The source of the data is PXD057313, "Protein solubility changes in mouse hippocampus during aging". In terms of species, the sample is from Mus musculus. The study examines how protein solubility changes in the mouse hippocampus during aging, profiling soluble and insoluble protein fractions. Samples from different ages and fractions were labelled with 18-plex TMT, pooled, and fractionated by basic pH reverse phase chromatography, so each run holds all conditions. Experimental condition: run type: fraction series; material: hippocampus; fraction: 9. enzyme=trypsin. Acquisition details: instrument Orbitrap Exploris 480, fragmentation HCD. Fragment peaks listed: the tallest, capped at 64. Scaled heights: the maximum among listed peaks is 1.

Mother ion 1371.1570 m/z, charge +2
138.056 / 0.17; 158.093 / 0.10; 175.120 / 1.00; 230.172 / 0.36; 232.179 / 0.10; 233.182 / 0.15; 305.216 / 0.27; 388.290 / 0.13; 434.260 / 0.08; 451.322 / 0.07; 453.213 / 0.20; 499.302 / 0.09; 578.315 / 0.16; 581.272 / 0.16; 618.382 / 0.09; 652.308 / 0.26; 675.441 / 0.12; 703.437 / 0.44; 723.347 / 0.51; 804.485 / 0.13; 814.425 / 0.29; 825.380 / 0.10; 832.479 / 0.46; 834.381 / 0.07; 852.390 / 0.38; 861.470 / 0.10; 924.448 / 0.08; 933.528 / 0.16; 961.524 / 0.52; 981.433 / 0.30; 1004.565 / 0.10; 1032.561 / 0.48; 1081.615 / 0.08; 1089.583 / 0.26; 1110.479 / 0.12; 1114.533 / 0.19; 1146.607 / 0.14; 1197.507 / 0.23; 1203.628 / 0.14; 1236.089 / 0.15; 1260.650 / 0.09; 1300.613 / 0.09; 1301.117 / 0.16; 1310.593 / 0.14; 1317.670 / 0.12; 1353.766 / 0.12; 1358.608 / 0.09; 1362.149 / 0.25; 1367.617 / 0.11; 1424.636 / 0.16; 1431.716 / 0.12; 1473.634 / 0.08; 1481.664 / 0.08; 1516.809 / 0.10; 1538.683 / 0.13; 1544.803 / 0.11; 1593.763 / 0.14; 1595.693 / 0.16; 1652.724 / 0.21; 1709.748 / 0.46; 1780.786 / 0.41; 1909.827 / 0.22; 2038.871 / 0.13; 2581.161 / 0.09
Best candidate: (ac)-VEK(tmtpro)EEAGGGGGGGISEEEAAQYDR (near certain, 99%)
Modified residues: acetylation on the N-terminus and a TMTpro tag on K3; Monoisotopic mass: 2740.2749 Da; Mass error: +9.0 ppm; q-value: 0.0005; Species: Mus musculus; Precursor neutral mass: 2740.299 Da
Peaks accounted for:
y1-NH3+: 158.093
y1+: 175.120
cleaved tag: 305.216
y3+: 453.213
y4+: 581.272
y5+: 652.308
a3+: 675.441
b3+: 703.437
y6+: 723.347
a4+: 804.485
b4+: 832.479
y7-H2O+: 834.381
y7+: 852.390
a5+: 933.528
b5+: 961.524
y8+: 981.433
a6+: 1004.565
b6+: 1032.561
b7+: 1089.583
y9+: 1110.479
b8+: 1146.607
y10+: 1197.507
b9+: 1203.628
y22++: 1236.089
b10+: 1260.650
y23++: 1300.613
y23++ iso1: 1301.117
y11+: 1310.593
b11+: 1317.670
p-H2O++: 1362.149
y12+: 1367.617
y13+: 1424.636
b13+: 1431.716
y14+: 1481.664
a14+: 1516.809
y15+: 1538.683
b14+: 1544.803
y16+: 1595.693
y17+: 1652.724
y18+: 1709.748
y19+: 1780.786
y20+: 1909.827
y21+: 2038.871